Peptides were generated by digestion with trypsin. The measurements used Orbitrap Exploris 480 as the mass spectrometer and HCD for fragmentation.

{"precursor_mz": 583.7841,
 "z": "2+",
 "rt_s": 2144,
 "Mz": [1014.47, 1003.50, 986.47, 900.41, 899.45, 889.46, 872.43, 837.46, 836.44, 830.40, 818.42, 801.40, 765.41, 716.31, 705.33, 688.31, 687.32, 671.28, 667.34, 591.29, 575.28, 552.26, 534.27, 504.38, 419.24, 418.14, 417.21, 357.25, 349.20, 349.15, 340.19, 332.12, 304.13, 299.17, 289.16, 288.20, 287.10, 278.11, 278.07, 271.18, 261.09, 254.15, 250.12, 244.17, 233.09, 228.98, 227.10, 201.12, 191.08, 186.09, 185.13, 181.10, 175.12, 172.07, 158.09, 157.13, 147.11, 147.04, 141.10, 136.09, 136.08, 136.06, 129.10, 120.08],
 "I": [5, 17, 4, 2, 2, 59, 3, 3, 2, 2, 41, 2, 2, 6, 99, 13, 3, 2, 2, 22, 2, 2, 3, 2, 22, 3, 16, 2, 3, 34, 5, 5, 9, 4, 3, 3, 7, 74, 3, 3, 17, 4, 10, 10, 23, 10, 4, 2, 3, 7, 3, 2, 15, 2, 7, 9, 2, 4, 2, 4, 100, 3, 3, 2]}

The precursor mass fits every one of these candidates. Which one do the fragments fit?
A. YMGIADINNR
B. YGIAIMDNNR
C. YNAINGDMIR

Option C.

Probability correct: 0.99
Annotated peaks: 175.12: y(1); 288.20: y(2); 419.24: y(3); 534.27: y(4); 591.29: y(5); 705.33: y(6); 818.42: y(7); 889.46: y(8); 1003.50: y(9); 278.11: b(2); 349.15: b(3); 158.09: y(1)-17; 271.18: y(2)-17; 687.32: y(6)-18; 688.31: y(6)-17; 801.40: y(7)-17; 872.43: y(8)-17; 986.47: y(9)-17; 261.09: b(2)-17; 332.12: b(3)-17; 250.12: a(2); 157.13: internal AI-28; 172.07: internal NG; 185.13: internal AI; 186.09: internal NA; 287.10: internal NGD; 299.17: internal NAI; 418.14: internal NGDM; 136.08: imm(Y)